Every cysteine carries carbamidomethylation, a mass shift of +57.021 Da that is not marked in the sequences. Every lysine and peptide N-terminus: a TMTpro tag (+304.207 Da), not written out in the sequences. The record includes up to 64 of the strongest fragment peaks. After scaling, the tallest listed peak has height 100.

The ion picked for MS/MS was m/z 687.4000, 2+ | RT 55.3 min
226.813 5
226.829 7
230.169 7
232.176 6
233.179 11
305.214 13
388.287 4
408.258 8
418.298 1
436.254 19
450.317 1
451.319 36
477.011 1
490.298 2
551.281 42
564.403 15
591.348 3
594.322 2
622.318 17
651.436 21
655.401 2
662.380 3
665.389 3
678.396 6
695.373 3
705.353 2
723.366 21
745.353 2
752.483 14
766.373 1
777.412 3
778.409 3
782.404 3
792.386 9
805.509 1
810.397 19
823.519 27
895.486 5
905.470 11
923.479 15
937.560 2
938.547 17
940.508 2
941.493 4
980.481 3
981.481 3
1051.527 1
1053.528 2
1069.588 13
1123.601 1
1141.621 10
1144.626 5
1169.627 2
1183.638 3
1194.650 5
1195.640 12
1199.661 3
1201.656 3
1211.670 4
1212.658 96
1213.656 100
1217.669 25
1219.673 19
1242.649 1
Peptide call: MDATSLK (secure)
Elemental formula: C47[13C]14H106N10[15N]4O18S
Calculated monoisotopic mass: 1372.7881 Da
Mass error: -2.0 ppm
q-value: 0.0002
Precursor neutral mass: 1372.785 Da
Peak assignments:
305.214,tag ion
408.258,a1
436.254,b1
451.319,y1
551.281,b2
564.403,y2
594.322,a3
622.318,b3
651.436,y3
678.396,p-H2O^2
695.373,a4
705.353,b4-H2O
723.366,b4
752.483,y4
782.404,a5
792.386,b5-H2O
805.509,y5-H2O
810.397,b5
823.519,y5
895.486,a6
905.470,b6-H2O
923.479,b6
938.547,y6

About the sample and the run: Protein digestion was performed with trypsin. The peptides were measured on Orbitrap Fusion Lumos.